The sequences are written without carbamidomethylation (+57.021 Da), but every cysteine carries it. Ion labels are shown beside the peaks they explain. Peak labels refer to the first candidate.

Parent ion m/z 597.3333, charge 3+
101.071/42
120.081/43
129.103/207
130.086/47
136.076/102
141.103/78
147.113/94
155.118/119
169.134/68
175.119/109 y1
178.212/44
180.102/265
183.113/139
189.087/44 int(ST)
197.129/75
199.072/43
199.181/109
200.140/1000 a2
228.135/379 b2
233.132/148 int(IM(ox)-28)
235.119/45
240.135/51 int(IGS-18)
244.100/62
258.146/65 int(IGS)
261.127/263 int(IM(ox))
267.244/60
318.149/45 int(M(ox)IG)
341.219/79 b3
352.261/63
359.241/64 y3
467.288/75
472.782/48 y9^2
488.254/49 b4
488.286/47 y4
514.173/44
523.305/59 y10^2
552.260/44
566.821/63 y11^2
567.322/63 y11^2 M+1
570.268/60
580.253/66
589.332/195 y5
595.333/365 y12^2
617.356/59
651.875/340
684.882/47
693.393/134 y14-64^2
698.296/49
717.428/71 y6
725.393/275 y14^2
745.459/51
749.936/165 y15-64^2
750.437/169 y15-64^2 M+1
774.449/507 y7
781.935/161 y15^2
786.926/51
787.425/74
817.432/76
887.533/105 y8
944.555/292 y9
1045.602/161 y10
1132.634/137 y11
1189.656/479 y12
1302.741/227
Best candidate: NIIM(ox)IGSTGIGKTEIAR
Match confidence: secure
Also possible: n/a
Modifications: oxidation on M4
Chemical formula: C76H136N22O25S
Error: +0.7 ppm
Matched intensity: 66%
Bond coverage: 14 of 16
Order not shown by the fragments: N1-I2, I15-A16

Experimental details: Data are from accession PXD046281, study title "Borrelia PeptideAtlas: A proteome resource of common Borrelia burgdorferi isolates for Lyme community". The sample material stems from Borreliella burgdorferi.